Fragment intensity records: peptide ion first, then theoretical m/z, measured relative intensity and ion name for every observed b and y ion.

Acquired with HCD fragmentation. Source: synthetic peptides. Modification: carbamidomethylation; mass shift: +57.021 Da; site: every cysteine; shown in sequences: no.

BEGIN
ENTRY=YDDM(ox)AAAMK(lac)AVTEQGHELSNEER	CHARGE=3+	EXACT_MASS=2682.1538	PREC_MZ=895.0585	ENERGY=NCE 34
1428.635|100.0 = y12
175.119|77.1 = y1
1070.486|74.9 = y9
394.124|62.3 = b3
747.363|46.5 = y6
1598.740|43.2 = y14
876.406|43.0 = y7
1198.545|42.9 = y10
1327.587|41.8 = y11
899.932|41.4 = y15++
634.279|41.4 = y5
1527.703|35.4 = y13
799.874|35.0 = y14++
1013.465|34.7 = y8
1000.971|32.6 = y17++
965.452|30.6 = y16++
764.355|26.2 = y13++
304.162|25.9 = y2
714.821|23.8 = y12++
279.098|21.8 = b2
1036.489|20.8 = y18++
541.160|19.6 = b4
547.247|14.4 = y4
433.204|11.7 = y3
683.234|11.3 = b6
507.236|10.2 = y8++
1072.008|8.3 = y19++
599.776|7.6 = y10++
END

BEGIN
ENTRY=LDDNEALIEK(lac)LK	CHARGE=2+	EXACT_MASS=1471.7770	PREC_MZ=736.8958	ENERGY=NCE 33
886.561|100.0 = y7
702.440|88.0 = y5
815.524|83.9 = y6
589.356|71.0 = y4
460.313|45.5 = y3
229.118|30.2 = b2
1015.603|29.8 = y8
1244.673|23.8 = y10
1129.646|22.3 = y9
1359.700|21.8 = y11
344.145|18.1 = b3
147.113|17.6 = y1
260.197|17.6 = y2
587.231|15.1 = b5
658.268|10.7 = b6
458.188|8.5 = b4
771.352|6.9 = b7
1326.679|0.8 = b11
END

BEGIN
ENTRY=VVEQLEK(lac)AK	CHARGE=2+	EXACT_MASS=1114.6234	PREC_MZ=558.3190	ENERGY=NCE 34
788.451|100.0 = y6
449.748|42.2 = b7++
147.113|30.4 = y1
917.494|29.3 = y7
660.393|9.8 = y5
199.144|9.6 = b2
418.266|9.1 = y3
547.309|7.9 = y4
218.150|5.8 = y2
1016.562|3.8 = y8
898.488|3.0 = b7
459.251|3.0 = y7++
END

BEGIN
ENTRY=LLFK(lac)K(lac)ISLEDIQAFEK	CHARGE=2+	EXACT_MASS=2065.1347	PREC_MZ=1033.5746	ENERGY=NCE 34
1179.589|100.0 = y10
1292.673|69.1 = y11
227.175|52.5 = b2
494.261|47.6 = y4
1492.789|39.6 = y12
622.320|35.9 = y5
979.473|30.7 = y8
735.404|30.4 = y6
423.224|30.0 = y3
774.476|24.9 = b5
1092.557|24.5 = y9
574.360|23.3 = b4
850.430|21.0 = y7
147.113|15.4 = y1
276.155|14.3 = y2
374.244|12.3 = b3
887.560|8.3 = b6
1692.905|6.6 = y13
1839.974|1.9 = y14
974.592|1.9 = b7
846.956|1.8 = y13++
END

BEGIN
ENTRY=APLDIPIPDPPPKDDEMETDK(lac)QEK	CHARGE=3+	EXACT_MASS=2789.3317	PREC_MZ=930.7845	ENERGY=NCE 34
929.922|100.0 = y15++
397.208|51.2 = b4
881.396|37.5 = y14++
510.292|22.0 = b5
147.113|14.1 = y1
832.870|13.1 = y13++
169.097|13.0 = b2
604.330|11.8 = y4
1664.732|11.4 = y13
1029.562|10.3 = b10
791.412|7.4 = b15++
276.155|7.4 = y2
1858.838|6.6 = y15
1324.557|6.5 = y10
1209.530|6.3 = y9
1141.031|6.1 = y19++
282.181|5.4 = b3
932.509|5.1 = b9
1035.962|5.1 = y17++
820.405|5.1 = y6
720.429|4.3 = b7
1439.584|3.9 = y11
949.447|3.8 = y7
1080.488|3.7 = y8
1761.785|3.4 = y14
END

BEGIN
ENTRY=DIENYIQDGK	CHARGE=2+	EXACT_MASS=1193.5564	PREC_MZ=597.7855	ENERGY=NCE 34
966.453|100.0 = y8
447.220|90.9 = y4
229.118|90.0 = b2
560.304|72.1 = y5
319.161|65.1 = y3
837.410|64.0 = y7
723.367|49.5 = y6
204.134|47.3 = y2
147.113|17.5 = y1
358.161|15.4 = b3
635.267|14.5 = b5
472.204|12.2 = b4
748.351|6.4 = b6
END

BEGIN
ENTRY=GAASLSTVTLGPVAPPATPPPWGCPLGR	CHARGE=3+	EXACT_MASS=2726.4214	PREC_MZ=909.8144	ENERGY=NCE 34
1136.567|100.0 = y10
520.261|61.8 = y9++
568.787|51.1 = y10++
1039.514|45.5 = y9
751.882|45.1 = y14++
942.461|37.2 = y8
1502.757|28.4 = y14
471.734|22.4 = y8++
1405.704|19.2 = y13
175.119|18.5 = y1
659.329|10.5 = y6
845.409|8.4 = y7
1237.615|8.0 = y11
442.277|7.2 = y4
400.219|6.9 = b5
232.140|6.8 = y2
1308.652|5.9 = y12
958.520|4.1 = b11
703.356|3.9 = y13++
287.135|3.6 = b4
687.367|3.4 = b8
1335.707|2.9 = y27++
200.103|2.4 = b3
330.168|2.4 = y6++
129.066|2.4 = b2
END

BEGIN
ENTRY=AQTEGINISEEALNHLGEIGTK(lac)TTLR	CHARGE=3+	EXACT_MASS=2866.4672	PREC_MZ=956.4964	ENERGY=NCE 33
1147.632|100.0 = y10
200.103|64.3 = b2
848.473|58.0 = y15++
848.484|58.0 = y7
1134.595|51.0 = y20++
1021.032|50.3 = y18++
1260.716|46.6 = y11
1219.648|34.1 = y22++
1334.693|30.6 = y24++
1397.775|30.5 = y12
1511.818|26.9 = y13
961.568|24.5 = y8
301.151|22.1 = b3
1077.574|21.7 = y19++
1090.610|14.2 = y9
175.119|14.1 = y1
1284.169|14.0 = y23++
912.994|12.2 = y16++
1624.902|11.3 = y14
490.298|9.1 = y4
977.516|8.7 = y17++
756.412|8.7 = y13++
699.391|8.0 = y12++
812.954|8.0 = y14++
1191.137|7.4 = y21++
389.251|6.3 = y3
690.414|6.0 = y5
1695.939|5.6 = y15
791.462|5.4 = y6
288.203|4.4 = y2
487.215|3.6 = b5
827.426|3.3 = b8
600.299|3.2 = b6
1824.981|3.2 = y16
430.193|2.2 = b4
1290.643|1.9 = b24++
714.342|1.3 = b7
END

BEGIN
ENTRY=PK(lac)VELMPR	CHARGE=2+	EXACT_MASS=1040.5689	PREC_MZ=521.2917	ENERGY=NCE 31
744.407|100.0 = y6
175.119|82.7 = y1
298.176|56.2 = b2
645.339|46.4 = y5
944.523|34.9 = y7
516.296|24.9 = y4
397.245|15.5 = b3
272.172|12.4 = y2
403.212|8.6 = y3
526.287|8.0 = b4
639.371|6.1 = b5
472.765|4.8 = y7++
323.173|1.6 = y5++
867.464|0.3 = b7
END